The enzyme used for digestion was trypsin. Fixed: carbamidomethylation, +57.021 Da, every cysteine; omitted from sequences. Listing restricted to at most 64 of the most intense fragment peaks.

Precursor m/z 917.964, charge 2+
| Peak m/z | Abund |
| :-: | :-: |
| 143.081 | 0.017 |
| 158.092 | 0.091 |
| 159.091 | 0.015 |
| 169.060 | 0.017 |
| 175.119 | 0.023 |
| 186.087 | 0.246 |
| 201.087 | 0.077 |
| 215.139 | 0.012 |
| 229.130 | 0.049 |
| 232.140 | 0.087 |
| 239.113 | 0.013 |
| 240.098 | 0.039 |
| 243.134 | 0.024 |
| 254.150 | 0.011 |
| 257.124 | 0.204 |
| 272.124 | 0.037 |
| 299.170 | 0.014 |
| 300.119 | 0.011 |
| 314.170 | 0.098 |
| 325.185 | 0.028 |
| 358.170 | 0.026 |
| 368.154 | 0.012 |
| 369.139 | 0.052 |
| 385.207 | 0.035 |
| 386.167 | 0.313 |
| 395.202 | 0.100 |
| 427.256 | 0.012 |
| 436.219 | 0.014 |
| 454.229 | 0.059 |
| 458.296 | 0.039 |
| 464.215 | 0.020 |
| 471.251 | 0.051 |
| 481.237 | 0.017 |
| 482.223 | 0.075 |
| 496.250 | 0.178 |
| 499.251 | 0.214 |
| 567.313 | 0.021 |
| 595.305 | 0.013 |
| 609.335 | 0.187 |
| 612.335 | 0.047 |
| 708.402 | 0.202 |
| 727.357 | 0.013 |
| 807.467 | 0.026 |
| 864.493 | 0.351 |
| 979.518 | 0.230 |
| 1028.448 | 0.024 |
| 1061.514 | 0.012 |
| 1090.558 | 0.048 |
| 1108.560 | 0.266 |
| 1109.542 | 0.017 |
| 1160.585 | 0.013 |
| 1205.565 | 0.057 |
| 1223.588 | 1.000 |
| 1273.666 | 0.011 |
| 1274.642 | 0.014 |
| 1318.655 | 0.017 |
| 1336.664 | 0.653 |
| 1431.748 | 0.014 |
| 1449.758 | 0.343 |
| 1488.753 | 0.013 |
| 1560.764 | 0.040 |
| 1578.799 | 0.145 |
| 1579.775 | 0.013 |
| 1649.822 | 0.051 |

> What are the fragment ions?
175.119: y1; 232.140: y2; 395.202: y3; 496.250: y4; 609.335: y5; 708.402: y6; 807.467: y7; 864.493: y8; 979.518: y9; 1108.560: y10; 1223.588: y11; 1336.664: y12; 1449.758: y13; 1578.799: y14; 1649.822: y15; 186.087: b2; 257.124: b3; 386.167: b4; 499.251: b5; 612.335: b6; 727.357: b7; 1028.448: b10; 1090.558: y10-H2O; 1205.565: y11-H2O; 1318.655: y12-H2O; 1431.748: y13-H2O; 169.060: b2-NH3; 239.113: b3-H2O; 240.098: b3-NH3; 368.154: b4-H2O; 369.139: b4-NH3; 481.237: b5-H2O; 482.223: b5-NH3; 595.305: b6-NH3; 158.092: a2; 229.130: a3; 358.170: a4; 471.251: a5; 143.081: internal-AA; 201.087: internal-AE; 215.139: internal-LT; 243.134: internal-EL; 272.124: internal-AAE; 314.170: internal-AEL; 385.207: internal-AAEL; 427.256: internal-AELI

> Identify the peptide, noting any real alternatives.
NAAELIDEDGVVLTYGR, 0.99

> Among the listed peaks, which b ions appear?
b2, b3, b4, b5, b6, b7 and b10.

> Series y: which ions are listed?
y1, y2, y3, y4, y5, y6, y7, y8, y9, y10, y11, y12, y13, y14 and y15.

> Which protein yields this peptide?
Translation initiation factor eIF2B subunit delta (SMACR_07037, A0A8S9A0Q3), residues 272 to 288.

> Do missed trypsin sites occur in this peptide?
Zero.